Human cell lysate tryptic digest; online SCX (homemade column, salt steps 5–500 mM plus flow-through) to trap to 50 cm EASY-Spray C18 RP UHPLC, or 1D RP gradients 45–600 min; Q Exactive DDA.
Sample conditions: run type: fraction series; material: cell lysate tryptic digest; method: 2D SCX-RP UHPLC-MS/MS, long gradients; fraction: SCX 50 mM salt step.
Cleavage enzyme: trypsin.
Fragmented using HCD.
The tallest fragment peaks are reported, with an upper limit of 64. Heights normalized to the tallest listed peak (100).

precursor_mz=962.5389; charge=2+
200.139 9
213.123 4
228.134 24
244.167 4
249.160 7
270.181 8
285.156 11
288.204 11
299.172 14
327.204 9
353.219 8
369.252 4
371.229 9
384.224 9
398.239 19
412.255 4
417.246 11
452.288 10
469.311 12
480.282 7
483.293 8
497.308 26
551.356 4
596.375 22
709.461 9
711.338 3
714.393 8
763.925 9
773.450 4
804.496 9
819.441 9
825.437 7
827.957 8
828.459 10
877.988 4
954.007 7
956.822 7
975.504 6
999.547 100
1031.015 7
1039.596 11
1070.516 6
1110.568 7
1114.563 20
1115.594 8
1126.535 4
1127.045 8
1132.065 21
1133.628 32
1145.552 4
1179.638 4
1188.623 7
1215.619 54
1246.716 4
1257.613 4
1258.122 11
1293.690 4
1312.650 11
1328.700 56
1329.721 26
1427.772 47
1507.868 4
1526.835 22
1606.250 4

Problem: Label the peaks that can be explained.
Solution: y2 +IR (288.204), y3 +Q[Deamidated] (417.246), y6 +KLD (773.450), y8 +PE (999.547), y9 +D (1114.563), y10 +T (1215.619), y11 +I (1328.700), y12 +V (1427.772), y12++ (714.393), y13 +V (1526.835), y13++ (763.925), y14++ +Q (827.957), b3 +LGV (270.181), b4 +Q (398.239), b5 +V (497.308), b6 +V (596.375), b7 +I (709.461), y14-NH3++ (819.441), b5-NH3 (480.282), b11-H2O (1133.628), a5 (469.311), VQ-CO internal (200.139), VQ internal (228.134), GVQ internal (285.156), VQV internal (327.204), EKL-H2O internal (353.219), EKL internal (371.229), GVQV internal (384.224), y14++ isotope (828.459)

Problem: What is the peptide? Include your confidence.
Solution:
* LGVQVVITDPEKLDQ[Deamidated]IR	0.99

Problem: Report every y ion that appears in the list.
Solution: y2, y3, y6, y8, y9, y10, y11, y12, y13 and y14.

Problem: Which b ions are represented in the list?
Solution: b3, b4, b5, b6 and b7.

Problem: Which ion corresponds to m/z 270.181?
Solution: The m/z 270.181 peak is b3, meaning the first 3 residues (LGV), charge 1+.